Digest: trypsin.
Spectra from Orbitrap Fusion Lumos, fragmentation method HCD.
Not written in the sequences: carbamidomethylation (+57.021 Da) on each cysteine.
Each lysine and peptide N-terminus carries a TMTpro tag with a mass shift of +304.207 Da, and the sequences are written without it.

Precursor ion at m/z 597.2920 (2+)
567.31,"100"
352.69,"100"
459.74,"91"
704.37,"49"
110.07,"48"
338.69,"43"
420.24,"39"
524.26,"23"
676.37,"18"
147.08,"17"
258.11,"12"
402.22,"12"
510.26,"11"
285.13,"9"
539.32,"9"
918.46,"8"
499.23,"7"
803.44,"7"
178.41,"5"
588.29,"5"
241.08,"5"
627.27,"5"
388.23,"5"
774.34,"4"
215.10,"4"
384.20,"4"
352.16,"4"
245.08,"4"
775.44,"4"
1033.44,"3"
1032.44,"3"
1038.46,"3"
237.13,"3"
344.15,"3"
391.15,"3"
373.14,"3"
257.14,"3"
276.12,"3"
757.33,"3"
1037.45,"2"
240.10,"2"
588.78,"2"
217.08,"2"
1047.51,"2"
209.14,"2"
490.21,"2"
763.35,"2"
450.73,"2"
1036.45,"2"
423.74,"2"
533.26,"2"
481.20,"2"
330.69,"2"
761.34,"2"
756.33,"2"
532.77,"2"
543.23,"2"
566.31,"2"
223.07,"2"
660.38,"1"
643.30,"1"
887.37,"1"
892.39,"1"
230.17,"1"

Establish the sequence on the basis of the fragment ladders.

Precursor record: m/z 597.2920 | charge 2+ | neutral mass 1192.569 Da.

The y series is read from the C-terminus and starts from water plus a proton (19.018):
y1 147.08: +128.06 = Q
y2 276.12: +129.04 = E
y3 391.15: +115.03 = D
y4 490.21: +99.06 = V
y5 627.27: +137.06 = H
y6 774.34: +147.07 = F
How far from the last y ion to MH+? 419.24 = D with the terminal +304.21

b series read N-terminus first; origin at a proton (1.007):
b1 420.24: +419.23 = D with the terminal +304.21
b2 567.31: +147.07 = F
b3 704.37: +137.06 = H
b4 803.44: +99.07 = V
b5 918.46: +115.02 = D
b6 1047.51: +129.05 = E
From the last b ion up to MH+ less water: 128.06 = Q

The matching sequence is DFHVDEQ, which has a calculated mass of 1192.569 Da.

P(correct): 99%
Peak assignments: 110.07 H immonium, 147.08 y1, 209.14 internal-HV-CO, 215.10 internal-VD, 217.08 internal-DE-CO, 237.13 internal-HV, 245.08 internal-DE, 257.14 internal-FH-CO, 258.11 y2-H2O, 276.12 y2, 285.13 internal-FH, 344.15 internal-VDE, 352.16 internal-HVD, 373.14 y3-H2O, 384.20 internal-FHV, 391.15 y3, 402.22 b4++, 420.24 b1, 450.73 b5-H2O++, 459.74 b5++, 481.20 internal-HVDE, 490.21 y4, 499.23 internal-FHVD, 524.26 b6++, 539.32 a2, 567.31 b2, 588.29 p-H2O++, 588.78 p-NH3++, 627.27 y5, 676.37 a3, 704.37 b3, 756.33 y6-H2O, 774.34 y6, 775.44 a4, 803.44 b4, 918.46 b5, 1047.51 b6